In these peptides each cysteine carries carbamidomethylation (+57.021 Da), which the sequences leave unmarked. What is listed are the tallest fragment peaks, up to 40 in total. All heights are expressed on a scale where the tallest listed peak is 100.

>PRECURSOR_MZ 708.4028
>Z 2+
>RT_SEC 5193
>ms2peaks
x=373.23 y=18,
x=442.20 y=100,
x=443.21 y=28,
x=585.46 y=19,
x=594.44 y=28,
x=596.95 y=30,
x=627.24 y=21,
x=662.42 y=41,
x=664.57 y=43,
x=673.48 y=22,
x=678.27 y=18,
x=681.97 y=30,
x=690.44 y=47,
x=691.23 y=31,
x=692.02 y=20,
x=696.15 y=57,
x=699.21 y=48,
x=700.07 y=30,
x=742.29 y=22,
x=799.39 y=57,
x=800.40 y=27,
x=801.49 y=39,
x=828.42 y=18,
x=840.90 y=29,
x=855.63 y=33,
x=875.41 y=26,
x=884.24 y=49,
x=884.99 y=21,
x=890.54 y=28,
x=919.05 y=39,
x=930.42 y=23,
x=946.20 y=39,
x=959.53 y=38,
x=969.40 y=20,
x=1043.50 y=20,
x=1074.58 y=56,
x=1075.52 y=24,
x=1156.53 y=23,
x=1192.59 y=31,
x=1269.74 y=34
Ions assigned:
373.23	y3
585.46	y11-H2O++
594.44	y11++
699.21	p-H2O++
799.39	b8-H2O
800.40	b8-H2O iso1
801.49	y7
930.42	b9
959.53	y9
1043.50	b10
1074.58	y10
1075.52	y10 iso1
1156.53	b11
1269.74	b12
Best hit: DLLDSADSILLIK 0.99
Molecular formula: C63H110N14O22 | Precursor error: -0.6 ppm | Cleavages seen: 8 of 12 | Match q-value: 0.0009

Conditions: The peptides come from proteins digested with trypsin. For these spectra the fragmentation method was CID. Expect fragment mass errors of up to 0.5 m/z.